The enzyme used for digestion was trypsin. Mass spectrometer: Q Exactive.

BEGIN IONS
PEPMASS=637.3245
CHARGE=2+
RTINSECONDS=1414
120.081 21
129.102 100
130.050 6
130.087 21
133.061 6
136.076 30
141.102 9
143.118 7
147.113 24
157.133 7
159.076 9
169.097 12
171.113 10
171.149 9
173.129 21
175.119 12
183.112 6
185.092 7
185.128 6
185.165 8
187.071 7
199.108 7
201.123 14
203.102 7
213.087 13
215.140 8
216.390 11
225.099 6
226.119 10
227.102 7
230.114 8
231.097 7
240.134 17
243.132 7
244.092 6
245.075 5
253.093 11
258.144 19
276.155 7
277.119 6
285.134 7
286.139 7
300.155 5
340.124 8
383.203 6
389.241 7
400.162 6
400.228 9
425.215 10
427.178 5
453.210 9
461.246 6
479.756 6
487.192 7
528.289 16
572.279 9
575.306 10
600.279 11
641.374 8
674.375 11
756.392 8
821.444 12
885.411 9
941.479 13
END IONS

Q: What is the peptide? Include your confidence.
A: {"ISDHFVGELEK": "very strong, 99%"}

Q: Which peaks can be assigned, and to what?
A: y1-18 at 129.10 | y1 at 147.11 | a2 at 173.13 | F immonium at 120.08 | y1-17 at 130.09 | y2-18 at 258.14 | b2 at 201.12 | y8-17 at 941.48 | y7 at 821.44 | y6 at 674.38 | b5 at 600.28 | a4 at 425.22 | y5 at 575.31 | b8 at 885.41 | b4 at 453.21 | a5 at 572.28 | int. SDH at 340.12 | int. VGE at 286.14 | y3 at 389.24 | y2 at 276.16 | int. SDHF at 487.19 | b2-18 at 183.11 | y8^2 at 479.76 | int. DHF at 400.16 | int. GEL at 300.16

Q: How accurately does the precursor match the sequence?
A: The computed m/z is 637.3248; the error is therefore -0.4 ppm.

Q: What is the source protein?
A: Phosphotransferase (AA0117_g2589, A0A4Q4NPQ0, Alternaria alternata), residues 44 to 54 (not unique: other genes encoding it, 1).